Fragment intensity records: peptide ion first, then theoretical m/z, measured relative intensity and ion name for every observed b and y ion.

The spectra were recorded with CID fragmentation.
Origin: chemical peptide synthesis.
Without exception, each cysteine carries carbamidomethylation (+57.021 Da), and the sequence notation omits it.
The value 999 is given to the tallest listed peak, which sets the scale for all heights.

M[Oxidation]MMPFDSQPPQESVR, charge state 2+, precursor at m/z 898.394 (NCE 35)
(274.187,8) [y(2)];
(279.083,27) [b(2)];
(361.219,44) [y(3)];
(406.717,5) [y(7)++];
(410.124,3) [b(3)];
(490.262,99) [y(4)];
(507.176,10) [b(4)];
(514.262,26) [y(9)++];
(618.321,61) [y(5)];
(645.310,44) [y(11)++];
(654.245,63) [b(5)];
(693.836,125) [y(12)++];
(715.373,102) [y(6)];
(759.356,194) [y(13)++];
(769.272,165) [b(6)];
(812.426,999) [y(7)];
(856.304,143) [b(7)];
(940.485,44) [y(8)];
(984.362,392) [b(8)];
(1027.517,136) [y(9)];
(1142.544,54) [y(10)];
(1178.468,27) [b(10)];
(1289.612,51) [y(11)];
(1306.526,15) [b(11)];
(1386.665,225) [y(12)];
(1435.569,49) [b(12)];
(1517.705,35) [y(13)];
(1522.601,19) [b(13)];
(1621.670,71) [b(14)]

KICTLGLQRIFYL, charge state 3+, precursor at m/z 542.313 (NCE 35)
(242.186,2) [b(2)];
(252.136,2) [b(4)++];
(295.165,340) [y(2)];
(308.678,3) [b(5)++];
(337.189,4) [b(6)++];
(356.213,3) [y(5)++];
(393.731,22) [b(7)++];
(402.217,6) [b(3)];
(420.242,19) [y(6)++];
(442.234,98) [y(3)];
(457.760,12) [b(8)++];
(503.265,4) [b(4)];
(505.295,14) [y(8)++];
(535.811,12) [b(9)++];
(555.318,33) [y(4)];
(561.837,2) [y(9)++];
(592.353,284) [b(10)++];
(612.361,6) [y(10)++];
(616.349,11) [b(5)];
(665.887,999) [b(11)++];
(673.370,33) [b(6)];
(692.376,5) [y(11)++];
(711.419,27) [y(5)];
(786.454,12) [b(7)];
(839.477,46) [y(6)];
(914.513,2) [b(8)];
(952.561,14) [y(7)];
(1009.583,4) [y(8)];
(1070.614,1) [b(9)]

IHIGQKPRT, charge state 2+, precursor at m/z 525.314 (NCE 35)
(211.132,2) [b(4)++];
(251.150,584) [b(2)];
(251.161,584) [y(4)++];
(275.161,1) [b(5)++];
(276.167,14) [y(2)];
(315.190,2) [y(5)++];
(339.208,7) [b(6)++];
(343.701,3) [y(6)++];
(364.234,347) [b(3)];
(373.219,171) [y(3)];
(387.735,4) [b(7)++];
(400.243,148) [y(7)++];
(421.256,32) [b(4)];
(465.785,118) [b(8)++];
(468.772,730) [y(8)++];
(501.314,103) [y(4)];
(549.314,69) [b(5)];
(629.373,70) [y(5)];
(677.409,105) [b(6)];
(686.394,709) [y(6)];
(774.462,8) [b(7)];
(799.478,999) [y(7)];
(930.563,1) [b(8)];
(936.537,9) [y(8)]

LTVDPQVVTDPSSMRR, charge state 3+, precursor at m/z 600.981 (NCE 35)
(175.119,8) [y(1)];
(215.139,64) [b(2)];
(275.150,2) [y(4)++];
(314.207,7) [b(3)];
(331.220,3) [y(2)];
(367.192,76) [y(6)++];
(424.706,7) [y(7)++];
(429.234,50) [b(4)];
(462.261,7) [y(3)];
(475.230,13) [y(8)++];
(524.764,32) [y(9)++];
(526.287,19) [b(5)];
(549.293,19) [y(4)];
(574.298,71) [y(10)++];
(636.325,9) [y(5)];
(638.327,15) [y(11)++];
(654.346,6) [b(6)];
(686.854,389) [y(12)++];
(733.377,32) [y(6)];
(744.367,260) [y(13)++];
(753.414,12) [b(7)];
(793.901,999) [y(14)++];
(844.425,147) [y(15)++];
(848.404,5) [y(7)];
(852.483,6) [b(8)];
(949.452,1) [y(8)];
(953.530,6) [b(9)];
(1068.557,12) [b(10)];
(1252.642,1) [b(12)];
(1275.647,1) [y(11)]

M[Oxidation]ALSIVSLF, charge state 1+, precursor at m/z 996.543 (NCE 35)
(279.170,1) [y(2)];
(332.164,49) [b(3)];
(366.202,5) [y(3)];
(419.196,76) [b(4)];
(465.271,30) [y(4)];
(532.280,215) [b(5)];
(578.355,42) [y(5)];
(631.348,454) [b(6)];
(665.387,58) [y(6)];
(718.380,305) [b(7)];
(778.471,289) [y(7)];
(831.464,999) [b(8)];
(849.508,115) [y(8)]

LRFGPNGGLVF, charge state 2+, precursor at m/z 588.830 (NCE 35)
(166.086,8) [y(1)];
(265.155,138) [y(2)];
(270.192,53) [b(2)];
(286.171,1) [b(5)++];
(343.193,1) [b(6)++];
(378.239,6) [y(3)];
(400.214,10) [b(8)++];
(417.261,17) [b(3)];
(435.260,7) [y(4)];
(456.756,90) [b(9)++];
(474.282,28) [b(4)];
(492.282,266) [y(5)];
(506.290,999) [b(10)++];
(532.288,4) [y(10)++];
(571.335,39) [b(5)];
(606.325,1) [y(6)];
(685.378,34) [b(6)];
(703.377,14) [y(7)];
(742.399,21) [b(7)];
(760.399,9) [y(8)];
(799.421,33) [b(8)];
(907.467,59) [y(9)];
(912.505,288) [b(9)];
(1011.573,77) [b(10)];
(1063.568,1) [y(10)]

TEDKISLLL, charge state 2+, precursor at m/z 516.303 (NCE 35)
(231.098,378) [b(2)];
(245.186,398) [y(2)];
(294.155,3) [b(5)++];
(337.671,4) [b(6)++];
(343.744,7) [y(6)++];
(346.124,71) [b(3)];
(358.270,46) [y(3)];
(394.213,76) [b(7)++];
(401.258,27) [y(7)++];
(445.302,108) [y(4)];
(450.755,780) [b(8)++];
(474.219,158) [b(4)];
(558.386,65) [y(5)];
(587.304,132) [b(5)];
(674.336,77) [b(6)];
(686.481,58) [y(6)];
(787.420,806) [b(7)];
(801.508,999) [y(7)];
(900.504,520) [b(8)];
(930.551,18) [y(8)]

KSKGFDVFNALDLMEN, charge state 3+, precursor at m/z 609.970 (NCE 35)
(201.129,10) [b(4)++];
(216.134,5) [b(2)];
(262.103,52) [y(2)];
(332.177,10) [b(6)++];
(344.229,3) [b(3)];
(381.711,16) [b(7)++];
(393.144,22) [y(3)];
(401.251,3) [b(4)];
(455.245,23) [b(8)++];
(506.228,17) [y(4)];
(512.267,35) [b(9)++];
(547.785,22) [b(10)++];
(548.319,60) [b(5)];
(621.255,16) [y(5)];
(661.841,50) [b(12)++];
(663.346,10) [b(6)];
(718.383,141) [b(13)++];
(734.339,18) [y(6)];
(762.414,8) [b(7)];
(783.903,875) [b(14)++];
(805.376,12) [y(7)];
(848.424,999) [b(15)++];
(850.403,75) [y(15)++];
(909.483,4) [b(8)];
(919.419,9) [y(8)];
(1023.526,2) [b(9)];
(1066.487,5) [y(9)];
(1165.556,1) [y(10)];
(1207.647,1) [b(11)];
(1322.674,1) [b(12)]

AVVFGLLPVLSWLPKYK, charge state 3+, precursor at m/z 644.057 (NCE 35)
(268.166,1) [y(4)++];
(270.181,61) [b(3)];
(310.176,1) [y(2)];
(417.250,35) [b(4)];
(461.263,1) [y(7)++];
(474.271,14) [b(5)];
(517.805,1) [y(8)++];
(535.324,7) [y(4)];
(615.866,27) [y(10)++];
(648.408,1) [y(5)];
(672.408,47) [y(11)++];
(700.439,12) [b(7)];
(728.950,59) [y(12)++];
(797.492,1) [b(8)];
(810.997,1) [b(15)++];
(834.487,3) [y(6)];
(880.529,999) [y(15)++];
(892.529,1) [b(16)++];
(896.560,1) [b(9)];
(921.519,2) [y(7)];
(930.063,2) [y(16)++];
(1009.644,1) [b(10)];
(1034.603,1) [y(8)];
(1096.677,1) [b(11)];
(1133.672,1) [y(9)];
(1230.724,4) [y(10)];
(1282.756,1) [b(12)];
(1343.809,1) [y(11)];
(1395.840,1) [b(13)];
(1513.914,1) [y(13)]